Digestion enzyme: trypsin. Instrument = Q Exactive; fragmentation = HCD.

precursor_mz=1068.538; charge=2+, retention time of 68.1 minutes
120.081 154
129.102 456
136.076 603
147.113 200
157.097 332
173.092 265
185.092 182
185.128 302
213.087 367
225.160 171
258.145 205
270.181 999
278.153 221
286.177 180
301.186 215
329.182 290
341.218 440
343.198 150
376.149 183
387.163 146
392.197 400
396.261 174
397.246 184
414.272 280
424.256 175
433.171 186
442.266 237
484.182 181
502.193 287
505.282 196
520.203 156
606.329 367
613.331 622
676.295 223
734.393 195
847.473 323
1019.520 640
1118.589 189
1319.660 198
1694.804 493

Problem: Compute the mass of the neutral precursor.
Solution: 2135.061 Da [(m/z − 1.00728) × 2].

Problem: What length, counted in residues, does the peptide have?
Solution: 20 amino acid residues.

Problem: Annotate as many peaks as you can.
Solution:
147.113  y1 +K
278.153  y2 +M
392.197  y3 +N
505.282  y4 +L
606.329  y5 +T
734.393  y6 +Q
847.473  y7 +L
1019.520  y9 +GD
1118.589  y10 +V
1319.660  y12 +SN
1694.804  y15 +PDY
157.097  b2 +GV
270.181  b3 +L
341.218  b4 +A
442.266  b5 +T
424.256  b5-H2O
129.102  a2
414.272  a5
173.092  int AT
185.092  int PD-CO
185.128  int LA
213.087  int PD
286.177  int LAT
329.182  int TLN
343.198  int LQT
376.149  int PDY
676.295  int PDYSNV
136.076  imm. Y

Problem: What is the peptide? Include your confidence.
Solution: GVLATPDYSNVGDLQTLNMK
Estimated confidence: secure, 99%
Other contenders: none

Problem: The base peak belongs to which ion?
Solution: At m/z 270.181 the ion is b3, which denotes the first 3 residues (GVL), charge 1+.